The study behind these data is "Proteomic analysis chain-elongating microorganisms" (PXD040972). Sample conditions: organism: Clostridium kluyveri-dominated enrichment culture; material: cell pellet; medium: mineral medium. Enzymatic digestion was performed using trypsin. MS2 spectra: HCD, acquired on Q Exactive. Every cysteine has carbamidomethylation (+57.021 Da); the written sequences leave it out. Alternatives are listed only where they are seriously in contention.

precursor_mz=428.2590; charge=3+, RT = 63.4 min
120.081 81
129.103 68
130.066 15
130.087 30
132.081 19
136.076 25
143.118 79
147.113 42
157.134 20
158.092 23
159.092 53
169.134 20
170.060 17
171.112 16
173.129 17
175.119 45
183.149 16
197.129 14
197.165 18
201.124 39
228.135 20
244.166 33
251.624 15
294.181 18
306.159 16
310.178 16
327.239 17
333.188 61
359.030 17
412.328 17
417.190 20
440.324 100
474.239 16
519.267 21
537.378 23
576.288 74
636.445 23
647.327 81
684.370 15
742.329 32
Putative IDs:
#1 KVVIPVAGWGTR, 99%
Modified residues: none
Explained intensity: 54%
Observed mass: 1281.755 Da
Residues the ladder does not order: K1-V3, G10-T11
Ion assignments: 143.118 VA-CO internal, 158.092 y1-NH3, 159.092 imm. W, 169.134 PV-CO internal, 171.112 VA internal, 175.119 y1, 197.129 PV internal, 228.135 VAG internal, 251.624 y4-NH3(2+), 327.239 b3, 333.188 y3, 412.328 a4, 440.324 b4, 519.267 y4, 537.378 b5, 576.288 y5, 636.445 b6, 647.327 y6